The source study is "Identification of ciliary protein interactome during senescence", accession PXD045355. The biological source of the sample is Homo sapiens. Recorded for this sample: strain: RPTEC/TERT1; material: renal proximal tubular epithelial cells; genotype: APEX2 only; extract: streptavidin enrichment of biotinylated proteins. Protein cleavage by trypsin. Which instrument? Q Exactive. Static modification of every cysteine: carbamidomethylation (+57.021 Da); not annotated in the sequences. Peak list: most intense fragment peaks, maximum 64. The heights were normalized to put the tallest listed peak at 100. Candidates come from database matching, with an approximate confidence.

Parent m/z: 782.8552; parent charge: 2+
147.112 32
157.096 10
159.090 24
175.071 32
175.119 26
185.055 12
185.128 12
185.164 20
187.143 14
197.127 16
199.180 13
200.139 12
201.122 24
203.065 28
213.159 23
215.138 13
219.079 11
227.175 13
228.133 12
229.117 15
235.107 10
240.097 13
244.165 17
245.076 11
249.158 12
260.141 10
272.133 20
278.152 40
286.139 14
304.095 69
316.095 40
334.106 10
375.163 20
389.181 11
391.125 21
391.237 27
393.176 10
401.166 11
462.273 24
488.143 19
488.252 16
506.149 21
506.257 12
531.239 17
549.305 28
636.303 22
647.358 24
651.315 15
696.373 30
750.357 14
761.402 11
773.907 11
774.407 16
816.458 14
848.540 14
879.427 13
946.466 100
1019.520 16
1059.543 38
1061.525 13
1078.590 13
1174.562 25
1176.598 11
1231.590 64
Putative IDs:
  DSMGDLYSFSALMK | 0.99
Modified residues: none; Matched intensity: 58%; Cleavages seen: 11 of 13; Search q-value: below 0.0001; Source protein: Breast cancer anti-estrogen resistance protein 3 (BCAR3, O75815); Location: 639-652; Protein's organism: Homo sapiens; Stretches of unproven order: D1-S2, Y7-S8
What each peak is: y(8) 946.47, internal-MGD 304.10, y(11) 1231.59, y(2) 278.15, b(3)-H2O 316.10, y(9) 1059.54, y(1) 147.11, a(2) 175.07, y(6) 696.37, y(5) 549.31, b(2) 203.07, y(3) 391.24, y(10) 1174.56, internal-DL-CO 201.12, y(4) 462.27, b(5) 506.15, b(4) 391.13, b(5)-H2O 488.14, internal-DL 229.12, internal-GDL 286.14, b(2)-H2O 185.06, internal-AL 185.13, internal-SM 219.08, b(3) 334.11, internal-SFSA 393.18, internal-SF 235.11, y(2)-H2O 260.14